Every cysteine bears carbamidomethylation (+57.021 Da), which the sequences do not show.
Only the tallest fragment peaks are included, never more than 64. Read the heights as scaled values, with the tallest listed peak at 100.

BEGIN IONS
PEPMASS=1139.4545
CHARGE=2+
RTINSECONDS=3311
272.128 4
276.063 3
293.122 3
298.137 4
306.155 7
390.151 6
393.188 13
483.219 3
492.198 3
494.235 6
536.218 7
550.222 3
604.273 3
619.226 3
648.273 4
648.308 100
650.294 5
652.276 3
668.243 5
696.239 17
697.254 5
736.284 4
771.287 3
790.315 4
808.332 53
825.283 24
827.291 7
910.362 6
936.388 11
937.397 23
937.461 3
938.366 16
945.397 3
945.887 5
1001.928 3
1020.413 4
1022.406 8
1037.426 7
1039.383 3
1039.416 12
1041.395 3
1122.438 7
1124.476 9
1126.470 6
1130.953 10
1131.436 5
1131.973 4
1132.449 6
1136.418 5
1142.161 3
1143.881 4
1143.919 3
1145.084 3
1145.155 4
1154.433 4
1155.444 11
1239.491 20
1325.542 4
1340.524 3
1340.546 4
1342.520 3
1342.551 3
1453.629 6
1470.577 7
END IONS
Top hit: DCIFCELTDSTQCPGTSMR
Match probability: 99%
Lower-ranked matches: nothing close
PTMs: only the fixed ones
Formula: C90H144N26O35S4
Theoretical neutral mass: 2276.9170 Da
Share of listed intensity explained: 66%
Cleavages seen: 14 of 18
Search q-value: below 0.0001
Neutral mass: 2276.894 Da
Residues whose order the peaks leave open: D1-C2, S10-T11, P14-G15, M18-R19
Annotated peaks:
276.063: b2+
306.155: y2+
393.188: y3+
494.235: y4+
536.218: b4+
648.308: y6+
668.243: a5+
696.239: b5+
790.315: y7-H2O+
808.332: y7+
825.283: b6+
936.388: y8+
938.366: b7+
945.397: y16++
1001.928: y17++
1020.413: y9-NH3+
1039.416: b8+
1124.476: y10+
1130.953: precursor-NH3++
1136.418: b9-H2O+
1154.433: b9+
1239.491: y11+
1340.546: y12+
1342.520: b11+
1453.629: y13+
1470.577: b12+

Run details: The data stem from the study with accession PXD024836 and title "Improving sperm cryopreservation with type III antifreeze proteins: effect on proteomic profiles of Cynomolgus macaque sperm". The sample: organism: Macaca fascicularis; material: sperm. Enzyme: trypsin. Recorded on timsTOF Pro.